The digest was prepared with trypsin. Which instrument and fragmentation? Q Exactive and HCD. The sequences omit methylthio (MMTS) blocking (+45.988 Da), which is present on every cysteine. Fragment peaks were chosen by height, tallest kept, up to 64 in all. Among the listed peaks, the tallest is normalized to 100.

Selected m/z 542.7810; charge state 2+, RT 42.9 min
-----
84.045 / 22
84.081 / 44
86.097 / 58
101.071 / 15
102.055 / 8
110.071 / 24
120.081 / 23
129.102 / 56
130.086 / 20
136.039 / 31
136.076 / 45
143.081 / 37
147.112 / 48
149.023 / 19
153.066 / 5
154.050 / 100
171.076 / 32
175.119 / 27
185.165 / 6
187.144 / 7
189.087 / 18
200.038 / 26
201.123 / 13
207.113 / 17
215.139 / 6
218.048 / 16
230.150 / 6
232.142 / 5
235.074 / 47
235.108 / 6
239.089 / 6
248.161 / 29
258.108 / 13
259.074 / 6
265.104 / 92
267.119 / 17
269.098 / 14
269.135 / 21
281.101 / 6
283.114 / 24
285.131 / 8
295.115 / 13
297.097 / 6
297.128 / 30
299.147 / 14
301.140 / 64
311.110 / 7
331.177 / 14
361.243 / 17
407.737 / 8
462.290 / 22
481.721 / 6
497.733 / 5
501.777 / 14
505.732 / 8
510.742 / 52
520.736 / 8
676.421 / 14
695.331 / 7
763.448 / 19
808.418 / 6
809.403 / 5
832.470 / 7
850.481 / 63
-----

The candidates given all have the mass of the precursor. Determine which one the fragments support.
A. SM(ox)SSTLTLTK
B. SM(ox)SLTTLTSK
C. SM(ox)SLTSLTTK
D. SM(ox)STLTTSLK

A; SM(ox)SSTLTLTK. Matches (b and y ions) = 8 for A, 4 for B, 6 for C and 4 for D.

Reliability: confident
Ions assigned: 84.081 [imm. K-17]; 86.097 [imm. L/I]; 129.102 [y1-18]; 130.086 [y1-17]; 147.112 [y1]; 171.076 [b2-64]; 230.150 [y2-18]; 235.074 [b2]; 248.161 [y2]; 258.108 [b3-64]; 361.243 [y3]; 462.290 [y4]; 676.421 [y6]; 763.448 [y7]; 832.470 [y8-18]; 850.481 [y8]